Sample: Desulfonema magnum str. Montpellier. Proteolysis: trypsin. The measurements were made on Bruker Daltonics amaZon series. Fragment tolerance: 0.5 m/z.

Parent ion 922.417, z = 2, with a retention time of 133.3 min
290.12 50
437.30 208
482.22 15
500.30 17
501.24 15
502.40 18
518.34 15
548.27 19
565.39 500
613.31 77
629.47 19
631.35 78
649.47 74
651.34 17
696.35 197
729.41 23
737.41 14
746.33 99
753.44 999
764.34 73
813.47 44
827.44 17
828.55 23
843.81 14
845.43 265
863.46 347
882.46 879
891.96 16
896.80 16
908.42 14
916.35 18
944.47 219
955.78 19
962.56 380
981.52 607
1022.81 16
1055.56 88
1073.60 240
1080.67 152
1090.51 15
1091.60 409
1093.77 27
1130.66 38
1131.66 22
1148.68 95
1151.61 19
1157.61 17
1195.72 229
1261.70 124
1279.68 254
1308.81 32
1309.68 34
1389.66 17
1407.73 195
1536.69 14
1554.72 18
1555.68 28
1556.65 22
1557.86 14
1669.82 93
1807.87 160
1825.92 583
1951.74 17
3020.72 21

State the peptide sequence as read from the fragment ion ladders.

Since the precursor at m/z 922.417 has charge 2+, its neutral mass is 1842.819 Da.

y series, read from the C-terminus, starting from water plus a proton (19.018):
y2 290.12: +271.10 = maybe D + R; order not shown
y3 437.30: +147.18 = F
y4 565.39: +128.09 = K/Q
y5 696.35: +130.96 = M
y6 753.44: +57.09 = G
y7 882.46: +129.02 = E
y8 981.52: +99.06 = V
y9 1080.67: +99.15 = V
y10 1195.72: +115.05 = D
y11 1308.81: +113.09 = L/I
From the final y ion to the whole peptide (MH+): 535.02 = residues not identified by this step

b series | from N-terminus | start H+ (1.007):
b? 649.47: +648.46 = residues not identified by this step
b? 764.34: +114.87 = D
b? 863.46: +99.12 = V
b? 962.56: +99.10 = V
b? 1091.60: +129.04 = E
b? 1148.68: +57.08 = G
b? 1279.68: +131.00 = M
b? 1407.73: +128.05 = K/Q
b? 1554.72: +146.99 = F
b? 1669.82: +115.10 = D
How far from the last b ion to MH+ minus water? 156.00 = R

Result: <gap 535.02>LDVVEGM(K/Q)FDR, incomplete where a mass is shown. Mass does not tell L from I, so L stands for either.

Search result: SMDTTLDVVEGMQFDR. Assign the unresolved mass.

SMDTT weighs 535.195, for the gap of 535.02.
Calculated mass 1842.813 Da; observed 1842.819 Da.

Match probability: 0.99
Ions assigned:
ion	m/z
y6	753.44
y7	882.46
y8	981.52
y4	565.39
b10	1091.60
b9	962.56
b8	863.46
b8-H2O	845.43
b12	1279.68
b10-H2O	1073.60
y10	1195.72
b9-H2O	944.47
y3	437.30
y5	696.35
b13	1407.73
y9	1080.67
b12-H2O	1261.70
b7-H2O	746.33
b11	1148.68
b15	1669.82
b6-H2O	631.35
b6	649.47
b7	764.34
y2	290.12
y14^2	813.47
b11-H2O	1130.66
y11	1308.81
b11-H2O M+1	1131.66
b14	1554.72
b13-H2O	1389.66
b5-H2O	518.34
b14-H2O	1536.69